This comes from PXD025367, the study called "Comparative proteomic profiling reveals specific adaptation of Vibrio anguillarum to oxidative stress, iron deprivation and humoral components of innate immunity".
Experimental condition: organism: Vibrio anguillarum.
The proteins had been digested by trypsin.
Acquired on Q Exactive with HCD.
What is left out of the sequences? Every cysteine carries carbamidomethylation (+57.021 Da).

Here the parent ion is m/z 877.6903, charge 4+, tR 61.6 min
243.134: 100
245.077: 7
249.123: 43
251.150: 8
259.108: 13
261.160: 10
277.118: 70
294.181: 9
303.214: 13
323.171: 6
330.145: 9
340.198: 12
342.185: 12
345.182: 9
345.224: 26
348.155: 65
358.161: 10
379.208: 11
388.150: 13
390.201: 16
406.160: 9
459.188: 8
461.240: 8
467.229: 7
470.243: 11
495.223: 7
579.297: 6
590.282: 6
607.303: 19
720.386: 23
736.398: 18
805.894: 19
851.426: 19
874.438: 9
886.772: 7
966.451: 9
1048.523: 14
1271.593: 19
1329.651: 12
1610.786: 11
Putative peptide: LEFEAFLPMLQHIVNDPNKGTFDDYVEGLR (0.90)
Molecular formula: C160H239N39O48S
Explained intensity: 66%
Backbone bonds with an ion: 11 of 29
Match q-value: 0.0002
Observed mass: 3506.732 Da
Marked peaks:
y3 +GLR 345.224
y6 +YVE 736.398
y7 +D 851.426
y8 +D 966.451
y11 +GTF 1271.593
y12+++ +K 467.229
y14 +PN 1610.786
y14++ 805.894
y23++ 1329.651
y23+++ 886.772
b2 +LE 243.134
b3 +F 390.201
b5 +EA 590.282
int. FEA-H2O 330.145
int. PNK 340.198
int. LPM 342.185
int. FEA 348.155
int. LQH 379.208
int. EFE-H2O 388.150
int. EFE 406.160
int. EAFL 461.240
int. PMLQ 470.243
int. FEAF 495.223
int. PMLQH 607.303
int. PMLQHI 720.386